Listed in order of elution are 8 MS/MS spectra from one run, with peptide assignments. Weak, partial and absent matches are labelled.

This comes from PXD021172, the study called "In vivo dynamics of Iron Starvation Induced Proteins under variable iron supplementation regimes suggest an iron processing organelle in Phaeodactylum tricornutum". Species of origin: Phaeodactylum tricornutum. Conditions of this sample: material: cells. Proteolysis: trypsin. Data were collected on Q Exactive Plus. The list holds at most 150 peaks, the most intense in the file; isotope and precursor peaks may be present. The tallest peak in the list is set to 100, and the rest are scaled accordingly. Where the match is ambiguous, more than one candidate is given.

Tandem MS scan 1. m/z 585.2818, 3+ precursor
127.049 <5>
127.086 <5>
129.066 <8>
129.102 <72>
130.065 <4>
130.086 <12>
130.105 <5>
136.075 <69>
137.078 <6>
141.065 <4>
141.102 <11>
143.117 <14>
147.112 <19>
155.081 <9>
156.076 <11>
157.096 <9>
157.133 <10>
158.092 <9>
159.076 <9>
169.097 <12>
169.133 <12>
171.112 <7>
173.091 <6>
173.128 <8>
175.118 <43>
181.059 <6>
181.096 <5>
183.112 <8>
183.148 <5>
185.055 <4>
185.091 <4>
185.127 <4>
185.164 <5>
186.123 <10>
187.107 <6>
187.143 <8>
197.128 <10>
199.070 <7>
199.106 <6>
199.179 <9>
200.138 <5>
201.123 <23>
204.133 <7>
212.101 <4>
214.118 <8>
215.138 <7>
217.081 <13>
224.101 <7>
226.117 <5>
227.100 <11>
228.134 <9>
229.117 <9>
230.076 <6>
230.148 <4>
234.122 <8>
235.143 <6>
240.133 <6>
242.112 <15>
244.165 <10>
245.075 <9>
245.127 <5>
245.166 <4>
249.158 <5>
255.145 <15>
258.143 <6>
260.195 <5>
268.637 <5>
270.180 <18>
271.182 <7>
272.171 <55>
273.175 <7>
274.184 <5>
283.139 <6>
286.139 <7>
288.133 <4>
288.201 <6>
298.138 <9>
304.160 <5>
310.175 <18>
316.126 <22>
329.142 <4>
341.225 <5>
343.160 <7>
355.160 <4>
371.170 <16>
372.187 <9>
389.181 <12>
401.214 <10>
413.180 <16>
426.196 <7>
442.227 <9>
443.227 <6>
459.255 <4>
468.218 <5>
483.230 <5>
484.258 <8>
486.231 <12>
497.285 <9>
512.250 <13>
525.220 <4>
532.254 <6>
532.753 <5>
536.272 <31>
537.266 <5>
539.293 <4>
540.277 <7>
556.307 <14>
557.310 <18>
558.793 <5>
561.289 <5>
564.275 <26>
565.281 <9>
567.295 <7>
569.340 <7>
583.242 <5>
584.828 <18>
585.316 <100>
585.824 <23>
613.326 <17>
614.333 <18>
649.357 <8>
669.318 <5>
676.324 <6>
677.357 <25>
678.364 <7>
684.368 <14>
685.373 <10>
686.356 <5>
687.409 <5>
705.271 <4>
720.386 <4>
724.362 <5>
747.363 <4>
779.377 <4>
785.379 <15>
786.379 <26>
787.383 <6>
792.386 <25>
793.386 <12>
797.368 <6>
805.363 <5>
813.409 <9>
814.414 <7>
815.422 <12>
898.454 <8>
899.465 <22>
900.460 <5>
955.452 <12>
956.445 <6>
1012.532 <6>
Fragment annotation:
mz,ion
175.118,y1 +R
272.171,y2 +P
401.214,y3 +E
564.275,y4 +Y
677.357,y5 +L
792.386,y6 +D
955.452,y7 +Y
186.123,b2 +GK
372.187,b4 +DA
540.277,b6 +PA
669.318,b7 +E
797.368,b8 +Q
158.092,y1-NH3
255.145,y2-NH3
169.097,b2-NH3
283.139,b3-H2O
355.160,b4-NH3
226.117,b5-H2O 2+
779.377,b8-H2O
240.133,APA internal
298.138,PAE internal
329.142,AEQ internal
426.196,PAEQ internal
136.075,Y immonium
137.078,Y immonium iso1
273.175,y2 iso1
565.281,y4 iso1
678.364,y5 iso1
793.386,y6 iso1
Proposed peptides: {"GKDAPAEQYDLYEPR as its M+2 isotope": 0.99}
Modified residues: none
Theoretical neutral mass: 1750.8162 Da
Explained intensity: 26%
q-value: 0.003
Taxon: Phaeodactylum tricornutum

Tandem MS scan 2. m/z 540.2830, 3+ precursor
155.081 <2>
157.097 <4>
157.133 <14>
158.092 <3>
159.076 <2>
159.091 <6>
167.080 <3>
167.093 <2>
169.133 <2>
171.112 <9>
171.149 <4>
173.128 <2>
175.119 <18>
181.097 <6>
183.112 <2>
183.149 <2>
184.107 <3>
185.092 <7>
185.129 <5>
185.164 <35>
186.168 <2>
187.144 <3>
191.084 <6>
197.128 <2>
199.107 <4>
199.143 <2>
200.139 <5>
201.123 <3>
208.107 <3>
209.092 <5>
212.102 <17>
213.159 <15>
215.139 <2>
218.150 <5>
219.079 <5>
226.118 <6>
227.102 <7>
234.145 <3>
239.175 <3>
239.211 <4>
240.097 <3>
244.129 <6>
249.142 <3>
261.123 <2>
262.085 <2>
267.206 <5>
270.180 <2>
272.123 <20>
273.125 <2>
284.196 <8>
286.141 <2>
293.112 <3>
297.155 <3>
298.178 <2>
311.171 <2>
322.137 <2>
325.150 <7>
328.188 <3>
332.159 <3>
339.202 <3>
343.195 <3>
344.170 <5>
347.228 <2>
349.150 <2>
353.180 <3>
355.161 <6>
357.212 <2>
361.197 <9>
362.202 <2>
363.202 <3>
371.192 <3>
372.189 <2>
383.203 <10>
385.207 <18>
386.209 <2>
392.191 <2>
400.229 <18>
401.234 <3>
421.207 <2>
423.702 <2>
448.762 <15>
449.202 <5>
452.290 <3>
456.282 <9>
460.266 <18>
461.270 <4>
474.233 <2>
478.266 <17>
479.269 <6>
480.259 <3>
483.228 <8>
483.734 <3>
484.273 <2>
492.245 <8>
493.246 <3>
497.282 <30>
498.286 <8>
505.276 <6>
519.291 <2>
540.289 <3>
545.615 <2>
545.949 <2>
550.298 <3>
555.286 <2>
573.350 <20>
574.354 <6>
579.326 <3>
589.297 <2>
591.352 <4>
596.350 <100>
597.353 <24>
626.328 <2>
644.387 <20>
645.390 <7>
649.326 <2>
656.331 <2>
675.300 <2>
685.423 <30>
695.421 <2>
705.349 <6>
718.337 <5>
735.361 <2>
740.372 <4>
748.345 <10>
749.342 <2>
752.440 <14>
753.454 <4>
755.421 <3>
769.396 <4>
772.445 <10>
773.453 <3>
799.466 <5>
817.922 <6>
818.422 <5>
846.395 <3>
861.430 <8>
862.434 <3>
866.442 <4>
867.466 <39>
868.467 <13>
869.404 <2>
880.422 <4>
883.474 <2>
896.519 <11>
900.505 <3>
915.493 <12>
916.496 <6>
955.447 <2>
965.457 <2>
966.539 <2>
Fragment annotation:
mz,ion
175.119,y1 +R
361.197,y2 +W
460.266,y3 +V
573.350,y4 +I
644.387,y5 +A
772.445,y6 +Q
900.505,y7 +Q
200.139,b2 +AK
363.202,b3 +Y
492.245,b4 +E
589.297,b5 +P
718.337,b6 +E
846.395,b7 +Q
423.702,b7 2+
158.092,y1-NH3
344.170,y2-NH3
755.421,y6-NH3
883.474,y7-NH3
555.286,y9-NH3 2+
183.112,b2-NH3
474.233,b4-H2O
159.091,W immonium
362.202,y2 iso1
461.270,y3 iso1
493.246,b4 iso1
574.354,y4 iso1
645.390,y5 iso1
773.453,y6 iso1
Proposed peptides: {"AKYEPEQQAIVWR as its M+1 isotope": 0.90}
Modified residues: none
Theoretical neutral mass: 1616.8311 Da
Explained intensity: 18%
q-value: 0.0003
Taxon: Phaeodactylum tricornutum

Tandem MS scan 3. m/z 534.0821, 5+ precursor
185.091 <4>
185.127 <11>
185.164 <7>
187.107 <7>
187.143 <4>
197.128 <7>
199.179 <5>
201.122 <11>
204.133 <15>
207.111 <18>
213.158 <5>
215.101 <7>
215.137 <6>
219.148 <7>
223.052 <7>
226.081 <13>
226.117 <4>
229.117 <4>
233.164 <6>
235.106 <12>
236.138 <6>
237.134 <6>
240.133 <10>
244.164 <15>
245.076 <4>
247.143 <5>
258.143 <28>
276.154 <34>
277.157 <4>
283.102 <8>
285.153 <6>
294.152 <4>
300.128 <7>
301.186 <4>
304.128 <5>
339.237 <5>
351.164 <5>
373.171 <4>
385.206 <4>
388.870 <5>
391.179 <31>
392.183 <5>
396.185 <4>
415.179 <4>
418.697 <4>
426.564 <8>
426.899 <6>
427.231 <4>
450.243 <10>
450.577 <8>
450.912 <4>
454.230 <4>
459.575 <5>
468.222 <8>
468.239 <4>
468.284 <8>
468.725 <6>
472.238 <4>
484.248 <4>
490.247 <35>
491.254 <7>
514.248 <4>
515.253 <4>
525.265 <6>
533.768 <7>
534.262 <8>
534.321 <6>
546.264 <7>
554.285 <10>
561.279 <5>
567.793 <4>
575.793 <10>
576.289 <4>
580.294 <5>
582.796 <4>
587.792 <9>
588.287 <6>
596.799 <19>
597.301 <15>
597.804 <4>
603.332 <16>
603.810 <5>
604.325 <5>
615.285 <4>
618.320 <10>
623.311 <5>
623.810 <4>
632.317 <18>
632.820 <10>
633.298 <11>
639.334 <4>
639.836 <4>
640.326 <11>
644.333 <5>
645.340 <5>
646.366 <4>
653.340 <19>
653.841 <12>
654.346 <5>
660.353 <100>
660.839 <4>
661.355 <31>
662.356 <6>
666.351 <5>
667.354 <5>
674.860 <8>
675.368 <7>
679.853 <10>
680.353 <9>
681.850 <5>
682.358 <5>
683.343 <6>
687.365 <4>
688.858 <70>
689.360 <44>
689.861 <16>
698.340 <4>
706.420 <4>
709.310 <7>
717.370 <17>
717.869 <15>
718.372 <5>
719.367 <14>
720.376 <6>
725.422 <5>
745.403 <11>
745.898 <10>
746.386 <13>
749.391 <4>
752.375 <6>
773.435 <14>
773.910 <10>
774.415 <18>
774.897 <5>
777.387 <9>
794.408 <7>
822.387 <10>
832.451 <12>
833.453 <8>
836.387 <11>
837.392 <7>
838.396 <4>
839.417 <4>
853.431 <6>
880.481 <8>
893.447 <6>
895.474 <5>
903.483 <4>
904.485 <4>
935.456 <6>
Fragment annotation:
mz,ion
603.332,y10 2+
667.354,y11 2+ +Q
229.117,b2 +DL
201.122,a2
Proposed peptides: {"DLEAGPPDAILGIAQAFRASTD[Carbamidomethyl]PRK": 0.10, "[Carbamidomethyl]-DLEAGPPDAILGIAQAFRASTDPRK": 0.10, "D[Carbamidomethyl]LEAGPPDAILGIAQAFRASTDPRK": 0.05, "DLE[Carbamidomethyl]AGPPDAILGIAQAFRASTDPRK": 0.05}

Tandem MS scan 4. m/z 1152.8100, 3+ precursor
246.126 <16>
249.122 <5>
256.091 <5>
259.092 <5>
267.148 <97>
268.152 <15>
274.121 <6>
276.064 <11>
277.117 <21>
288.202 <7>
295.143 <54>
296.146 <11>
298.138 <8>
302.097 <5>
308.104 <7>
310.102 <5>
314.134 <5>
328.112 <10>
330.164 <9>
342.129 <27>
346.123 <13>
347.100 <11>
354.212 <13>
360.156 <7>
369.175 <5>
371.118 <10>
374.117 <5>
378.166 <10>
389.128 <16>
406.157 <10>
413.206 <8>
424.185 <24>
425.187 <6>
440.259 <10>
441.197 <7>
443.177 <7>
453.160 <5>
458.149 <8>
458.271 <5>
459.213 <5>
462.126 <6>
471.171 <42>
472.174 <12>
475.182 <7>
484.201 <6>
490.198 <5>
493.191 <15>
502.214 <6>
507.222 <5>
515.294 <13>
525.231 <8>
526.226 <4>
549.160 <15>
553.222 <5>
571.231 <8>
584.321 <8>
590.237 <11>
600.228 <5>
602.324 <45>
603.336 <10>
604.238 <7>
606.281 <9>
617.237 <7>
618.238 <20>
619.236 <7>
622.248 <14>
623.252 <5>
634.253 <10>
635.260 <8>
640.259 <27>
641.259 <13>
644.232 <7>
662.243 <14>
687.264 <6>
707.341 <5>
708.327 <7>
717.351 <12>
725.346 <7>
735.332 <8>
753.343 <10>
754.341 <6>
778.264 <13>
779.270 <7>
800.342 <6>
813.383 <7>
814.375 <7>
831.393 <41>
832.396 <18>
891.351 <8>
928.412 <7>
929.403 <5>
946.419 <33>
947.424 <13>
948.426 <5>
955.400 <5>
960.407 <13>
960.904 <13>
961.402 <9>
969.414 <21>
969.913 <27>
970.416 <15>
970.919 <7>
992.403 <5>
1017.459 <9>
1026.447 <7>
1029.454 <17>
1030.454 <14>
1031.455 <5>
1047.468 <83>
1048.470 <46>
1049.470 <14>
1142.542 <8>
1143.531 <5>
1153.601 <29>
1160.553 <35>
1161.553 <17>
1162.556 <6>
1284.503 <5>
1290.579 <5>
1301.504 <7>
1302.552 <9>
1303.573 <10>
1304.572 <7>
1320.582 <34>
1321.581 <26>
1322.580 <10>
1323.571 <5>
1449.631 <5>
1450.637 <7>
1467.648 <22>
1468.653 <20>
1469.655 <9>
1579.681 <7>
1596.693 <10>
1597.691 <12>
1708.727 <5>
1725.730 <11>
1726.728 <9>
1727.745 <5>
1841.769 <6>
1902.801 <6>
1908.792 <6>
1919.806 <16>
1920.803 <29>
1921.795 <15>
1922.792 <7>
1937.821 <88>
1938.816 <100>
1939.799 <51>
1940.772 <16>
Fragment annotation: -
Proposed peptides: unidentified

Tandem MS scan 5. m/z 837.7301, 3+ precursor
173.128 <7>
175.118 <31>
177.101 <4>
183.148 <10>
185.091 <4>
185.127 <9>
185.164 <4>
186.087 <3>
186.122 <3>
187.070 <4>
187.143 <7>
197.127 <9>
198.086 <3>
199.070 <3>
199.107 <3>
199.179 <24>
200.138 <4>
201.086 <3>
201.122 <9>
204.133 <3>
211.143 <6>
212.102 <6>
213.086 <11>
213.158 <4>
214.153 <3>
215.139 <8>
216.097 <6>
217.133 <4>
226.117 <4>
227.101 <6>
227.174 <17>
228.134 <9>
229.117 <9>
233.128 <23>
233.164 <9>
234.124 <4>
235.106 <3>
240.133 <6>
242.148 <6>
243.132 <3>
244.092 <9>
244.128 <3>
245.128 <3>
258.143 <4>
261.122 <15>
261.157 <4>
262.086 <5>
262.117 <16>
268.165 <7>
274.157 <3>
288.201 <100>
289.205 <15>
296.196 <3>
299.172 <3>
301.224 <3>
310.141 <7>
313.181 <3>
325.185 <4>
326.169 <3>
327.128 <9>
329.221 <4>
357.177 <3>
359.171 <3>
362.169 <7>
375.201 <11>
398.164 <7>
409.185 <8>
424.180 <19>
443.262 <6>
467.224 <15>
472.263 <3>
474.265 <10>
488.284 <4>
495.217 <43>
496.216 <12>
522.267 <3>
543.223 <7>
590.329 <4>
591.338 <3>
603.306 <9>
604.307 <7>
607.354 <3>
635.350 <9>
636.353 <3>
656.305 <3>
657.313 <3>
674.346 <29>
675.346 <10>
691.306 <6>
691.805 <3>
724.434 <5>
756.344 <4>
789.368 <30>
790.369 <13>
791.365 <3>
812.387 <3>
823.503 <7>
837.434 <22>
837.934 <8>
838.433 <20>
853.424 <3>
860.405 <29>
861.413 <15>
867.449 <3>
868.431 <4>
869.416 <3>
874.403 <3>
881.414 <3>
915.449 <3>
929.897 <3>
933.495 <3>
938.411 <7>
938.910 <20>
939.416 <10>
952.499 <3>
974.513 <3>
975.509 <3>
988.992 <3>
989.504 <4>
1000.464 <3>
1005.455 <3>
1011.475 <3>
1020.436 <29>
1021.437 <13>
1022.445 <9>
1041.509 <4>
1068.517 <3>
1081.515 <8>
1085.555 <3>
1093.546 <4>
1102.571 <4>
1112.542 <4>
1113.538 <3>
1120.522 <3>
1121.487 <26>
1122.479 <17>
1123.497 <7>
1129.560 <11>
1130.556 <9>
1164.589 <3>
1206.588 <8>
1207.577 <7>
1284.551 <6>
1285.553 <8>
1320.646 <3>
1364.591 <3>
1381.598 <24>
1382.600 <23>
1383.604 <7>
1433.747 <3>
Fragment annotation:
mz,ion
175.118,y1 +R
288.201,y2 +I
474.265,y4 +AD
603.306,y5 +E
674.346,y6 +A
789.368,y7 +D
860.405,y8 +A
1020.436,y9 +C[Carbamidomethyl]
1121.487,y10 +T
1284.551,y11 +Y
1381.598,y12 +P
691.306,y12 2+
938.411,y17 2+
227.174,b2 +LL
488.284,b4 +FN
635.350,b5 +F
1129.560,b10
929.897,y17-NH3 2+
1041.509,b9-NH3
1112.542,b10-NH3
199.179,a2
607.354,a5
185.091,PD-CO internal
186.087,NA internal
187.070,AD internal
201.086,AE internal
201.122,DI-CO internal
213.086,PD internal
217.133,FP-CO internal
229.117,DI internal
233.128,PY-CO internal
233.164,LF-CO internal
234.124,FN-CO internal
245.128,FP internal
261.122,PY internal
261.157,LF internal
262.086,TC[Carbamidomethyl] internal
262.117,FN internal
310.141,PPD internal
327.128,PDN internal
359.171,NFP internal
362.169,PYT internal
375.201,LFN internal
398.164,PDNA internal
409.185,FNF internal
424.180,PPDN internal
495.217,PPDNA internal
522.267,LFNF internal
289.205,y2 iso1
496.216,PPDNA internal iso1
604.307,y5 iso1
636.353,b5 iso1
675.346,y6 iso1
691.805,y12 2+ iso1
790.369,y7 iso1
791.365,y7 iso2
861.413,y8 iso1
938.910,y17 2+ iso1
939.416,y17 2+ iso2
1021.437,y9 iso1
1022.445,y9 iso2
1113.538,b10-NH3 iso1
1130.556,b10 iso1
1285.553,y11 iso1
1382.600,y12 iso1
1383.604,y12 iso2
Proposed peptides: {"LLFNFPPDNAPYTC[Carbamidomethyl]ADAEADIR as its M+1 isotope": 0.99}
Modified residues: carbamidomethylation on C14
Theoretical neutral mass: 2509.1584 Da
Explained intensity: 67%
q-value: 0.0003
Taxon: Phaeodactylum tricornutum

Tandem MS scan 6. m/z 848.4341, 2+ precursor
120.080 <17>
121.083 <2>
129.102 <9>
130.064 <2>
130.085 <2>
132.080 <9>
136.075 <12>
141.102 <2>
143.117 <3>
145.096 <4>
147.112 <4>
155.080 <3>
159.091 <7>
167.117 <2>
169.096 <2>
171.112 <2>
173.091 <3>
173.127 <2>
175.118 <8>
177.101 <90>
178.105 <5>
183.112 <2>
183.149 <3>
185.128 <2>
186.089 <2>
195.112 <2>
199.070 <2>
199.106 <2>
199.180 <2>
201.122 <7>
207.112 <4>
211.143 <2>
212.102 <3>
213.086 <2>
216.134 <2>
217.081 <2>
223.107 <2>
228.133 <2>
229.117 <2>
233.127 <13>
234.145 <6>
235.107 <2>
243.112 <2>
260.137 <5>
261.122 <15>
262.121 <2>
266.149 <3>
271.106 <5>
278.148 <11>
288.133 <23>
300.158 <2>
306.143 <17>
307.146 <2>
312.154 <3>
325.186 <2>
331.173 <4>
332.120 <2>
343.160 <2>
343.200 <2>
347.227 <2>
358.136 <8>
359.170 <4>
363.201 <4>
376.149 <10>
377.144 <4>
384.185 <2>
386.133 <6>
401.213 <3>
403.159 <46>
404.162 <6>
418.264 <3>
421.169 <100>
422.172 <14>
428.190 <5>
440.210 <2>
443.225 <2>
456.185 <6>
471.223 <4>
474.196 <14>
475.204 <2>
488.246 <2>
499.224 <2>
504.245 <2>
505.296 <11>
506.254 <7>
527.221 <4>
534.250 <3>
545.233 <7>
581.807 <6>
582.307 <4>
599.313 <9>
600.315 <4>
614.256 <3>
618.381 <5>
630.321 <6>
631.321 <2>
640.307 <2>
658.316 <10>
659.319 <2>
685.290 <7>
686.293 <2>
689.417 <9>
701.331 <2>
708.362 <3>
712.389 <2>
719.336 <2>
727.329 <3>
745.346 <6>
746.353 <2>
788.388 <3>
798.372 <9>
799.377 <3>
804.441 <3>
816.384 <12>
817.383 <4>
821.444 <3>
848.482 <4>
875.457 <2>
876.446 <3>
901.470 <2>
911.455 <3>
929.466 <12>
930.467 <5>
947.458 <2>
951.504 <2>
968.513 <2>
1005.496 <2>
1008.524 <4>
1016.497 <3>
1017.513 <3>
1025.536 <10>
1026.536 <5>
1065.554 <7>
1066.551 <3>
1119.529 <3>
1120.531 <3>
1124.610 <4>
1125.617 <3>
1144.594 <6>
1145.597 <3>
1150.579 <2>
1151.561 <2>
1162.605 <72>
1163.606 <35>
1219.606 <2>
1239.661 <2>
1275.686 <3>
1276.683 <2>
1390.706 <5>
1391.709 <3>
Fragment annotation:
mz,ion
147.112,y1 +K
234.145,y2 +S
347.227,y3 +I
418.264,y4 +A
505.296,y5 +S
618.381,y6 +L
689.417,y7 +A
804.441,y8 +D
951.504,y9 +F
1008.524,y10 +G
1065.554,y11 +G
1162.605,y12 +P
581.807,y12 2+
1275.686,y13 +I
1390.706,y14 +D
306.143,b2 +[Carbamidomethyl]-FT
421.169,b3 +D
534.250,b4 +I
745.346,b7 +PGG
129.102,y1-H2O
130.085,y1-NH3
216.134,y2-H2O
1144.594,y12-H2O
288.133,b2-H2O
403.159,b3-H2O
727.329,b7-H2O
177.101,a1
278.148,a2
506.254,a4
155.080,PG internal
173.127,LS-CO internal
183.112,LS-H2O internal
183.149,IP-CO internal
185.128,AL internal
199.070,TD-H2O internal
201.122,LS internal
211.143,IP internal
212.102,PGG internal
217.081,TD internal
229.117,DI internal
325.186,IPGG internal
359.170,PGGF internal
377.144,GGFD internal
474.196,PGGFD internal
545.233,PGGFDA internal
120.080,F immonium
121.083,F immonium iso1
178.105,a1 iso1
307.146,b2 iso1
404.162,b3-H2O iso1
422.172,b3 iso1
582.307,y12 2+ iso1
746.353,b7 iso1
1066.551,y11 iso1
1145.597,y12-H2O iso1
1163.606,y12 iso1
1276.683,y13 iso1
1391.709,y14 iso1
Proposed peptides: {"[Carbamidomethyl]-FTDIPGGFDALSAISK": 0.70}

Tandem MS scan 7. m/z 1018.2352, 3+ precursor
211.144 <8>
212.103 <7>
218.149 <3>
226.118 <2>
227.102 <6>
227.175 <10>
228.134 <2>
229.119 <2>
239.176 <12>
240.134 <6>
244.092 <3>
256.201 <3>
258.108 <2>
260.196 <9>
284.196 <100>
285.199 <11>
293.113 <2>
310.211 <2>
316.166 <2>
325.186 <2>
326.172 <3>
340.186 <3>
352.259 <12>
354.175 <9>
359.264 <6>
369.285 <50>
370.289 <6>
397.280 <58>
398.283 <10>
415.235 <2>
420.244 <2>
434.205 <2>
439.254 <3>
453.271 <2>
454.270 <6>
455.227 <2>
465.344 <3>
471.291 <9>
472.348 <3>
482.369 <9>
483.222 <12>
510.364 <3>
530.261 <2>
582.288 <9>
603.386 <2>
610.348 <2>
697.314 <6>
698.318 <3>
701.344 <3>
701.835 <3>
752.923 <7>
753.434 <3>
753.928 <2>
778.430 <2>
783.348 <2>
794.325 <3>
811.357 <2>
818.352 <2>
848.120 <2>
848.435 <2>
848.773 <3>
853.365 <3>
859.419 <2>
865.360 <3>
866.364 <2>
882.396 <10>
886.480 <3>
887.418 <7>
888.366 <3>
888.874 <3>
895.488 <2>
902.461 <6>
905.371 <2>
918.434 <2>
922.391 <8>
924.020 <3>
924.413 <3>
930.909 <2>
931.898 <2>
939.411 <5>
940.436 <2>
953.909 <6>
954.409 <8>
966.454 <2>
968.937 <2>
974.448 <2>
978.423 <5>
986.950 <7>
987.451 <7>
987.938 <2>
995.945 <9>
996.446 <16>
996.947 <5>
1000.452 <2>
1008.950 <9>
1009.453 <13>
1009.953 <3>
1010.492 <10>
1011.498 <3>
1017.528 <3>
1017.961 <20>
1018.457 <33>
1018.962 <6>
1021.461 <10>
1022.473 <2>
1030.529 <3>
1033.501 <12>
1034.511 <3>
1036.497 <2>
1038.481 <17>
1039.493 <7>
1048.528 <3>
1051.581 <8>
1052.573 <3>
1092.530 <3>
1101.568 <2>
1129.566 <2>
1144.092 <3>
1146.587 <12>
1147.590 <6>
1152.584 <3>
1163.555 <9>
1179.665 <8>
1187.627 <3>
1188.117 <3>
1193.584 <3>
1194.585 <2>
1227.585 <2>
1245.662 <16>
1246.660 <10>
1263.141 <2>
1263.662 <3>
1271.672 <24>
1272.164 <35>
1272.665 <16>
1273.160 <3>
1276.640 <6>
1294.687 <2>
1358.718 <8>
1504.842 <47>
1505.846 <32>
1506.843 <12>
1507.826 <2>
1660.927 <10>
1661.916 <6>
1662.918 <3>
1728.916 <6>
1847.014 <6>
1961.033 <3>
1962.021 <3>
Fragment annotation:
mz,ion
260.196,y2 +LK
359.264,y3 +V
472.348,y4 +L
603.386,y5 +M
895.488,y7 +YE
1051.581,y9 +GV
1179.665,y10 +K
1504.842,y13 +PLD
752.923,y13 2+
1660.927,y15 +GV
1961.033,y18 +DNA
1187.627,y22 2+
1271.672,y24 2+ +PA
284.196,b3 +LGL
397.280,b4 +I
510.364,b5 +I
1263.141,y24-NH3 2+
256.201,a3
369.285,a4
482.369,a5
228.134,AGV internal
240.134,PAA internal
310.211,VPL internal
325.186,AGVP internal
326.172,PLD internal
354.175,PAAN internal
483.222,PAANE internal
582.288,PAANEV internal
285.199,b3 iso1
370.289,a4 iso1
398.283,b4 iso1
1272.164,y24 2+ iso1
1272.665,y24 2+ iso2
1273.160,y24 2+ iso3
1505.846,y13 iso1
1506.843,y13 iso2
1962.021,y18 iso1
Proposed peptides: {"LGLIIPAANEVDNAGVPLDKGVYEMLVLK as its M+1 isotope": 0.99}
Modified residues: none
Theoretical neutral mass: 3050.6726 Da
Explained intensity: 48%
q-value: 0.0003
Taxon: Phaeodactylum tricornutum

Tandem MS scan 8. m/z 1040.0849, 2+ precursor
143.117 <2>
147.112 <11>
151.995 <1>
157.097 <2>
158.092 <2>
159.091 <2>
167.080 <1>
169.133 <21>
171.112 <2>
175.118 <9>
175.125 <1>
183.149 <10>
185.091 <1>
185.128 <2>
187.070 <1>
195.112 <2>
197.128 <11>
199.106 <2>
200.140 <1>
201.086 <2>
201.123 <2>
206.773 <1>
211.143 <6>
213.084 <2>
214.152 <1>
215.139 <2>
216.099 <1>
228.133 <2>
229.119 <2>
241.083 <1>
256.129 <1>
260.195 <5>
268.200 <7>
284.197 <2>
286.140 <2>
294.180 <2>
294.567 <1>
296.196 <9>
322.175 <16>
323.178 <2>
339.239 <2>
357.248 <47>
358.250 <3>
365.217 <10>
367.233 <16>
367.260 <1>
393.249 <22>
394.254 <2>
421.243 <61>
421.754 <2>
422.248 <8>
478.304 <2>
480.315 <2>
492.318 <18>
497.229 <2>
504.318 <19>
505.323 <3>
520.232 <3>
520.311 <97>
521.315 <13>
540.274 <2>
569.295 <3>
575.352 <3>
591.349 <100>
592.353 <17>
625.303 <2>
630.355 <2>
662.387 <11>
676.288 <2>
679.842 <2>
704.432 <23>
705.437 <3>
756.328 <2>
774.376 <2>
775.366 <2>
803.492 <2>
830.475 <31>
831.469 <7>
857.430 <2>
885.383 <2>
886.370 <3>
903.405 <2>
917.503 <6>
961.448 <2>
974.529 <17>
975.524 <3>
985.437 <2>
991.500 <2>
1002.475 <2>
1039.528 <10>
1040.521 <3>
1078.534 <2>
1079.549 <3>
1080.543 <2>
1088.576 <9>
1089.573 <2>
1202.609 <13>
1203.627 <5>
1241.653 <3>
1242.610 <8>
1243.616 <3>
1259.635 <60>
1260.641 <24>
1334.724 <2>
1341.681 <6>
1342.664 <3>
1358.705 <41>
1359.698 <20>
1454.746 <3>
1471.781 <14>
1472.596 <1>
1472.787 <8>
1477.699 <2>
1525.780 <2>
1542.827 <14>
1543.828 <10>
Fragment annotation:
mz,ion
147.112,y1 +K
260.195,y2 +L
357.248,y3 +P
504.318,y4 +F
575.352,y5 +A
662.387,y6 +S
830.475,y8 +PA
917.503,y9 +S
974.529,y10 +G
1088.576,y11 +N
1202.609,y12 +N
1259.635,y13 +G
1358.705,y14 +V
1471.781,y15 +I
1542.827,y16 +A
339.239,y3-H2O
1242.610,y13-NH3
1341.681,y14-NH3
1454.746,y15-NH3
1525.780,y16-NH3
322.175,b3-NH3
421.243,b4-NH3
520.311,b5-NH3
591.349,b6-NH3
704.432,b7-NH3
803.492,b8-NH3
214.152,a2
143.117,VA-CO internal
157.097,VG internal
167.080,SP-H2O internal
169.133,PV-CO internal
171.112,VA internal
183.149,LP-CO internal
185.091,SP internal
185.128,AI internal
197.128,PV internal
211.143,LP internal
256.129,SPA internal
284.197,VAI internal
296.196,PVV internal
367.233,PVVA internal
480.315,PVVAI internal
323.178,b3-NH3 iso1
358.250,y3 iso1
422.248,b4-NH3 iso1
505.323,y4 iso1
521.315,b5-NH3 iso1
592.353,b6-NH3 iso1
705.437,b7-NH3 iso1
975.524,y10 iso1
1089.573,y11 iso1
1243.616,y13-NH3 iso1
1260.641,y13 iso1
1359.698,y14 iso1
1472.787,y15 iso1
1543.828,y16 iso1
Proposed peptides: {"QLPVVAIVGNNGSPASAFPLK": 0.99}
Modified residues: none
Theoretical neutral mass: 2078.1524 Da
Explained intensity: 81%
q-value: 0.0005
Taxon: Phaeodactylum tricornutum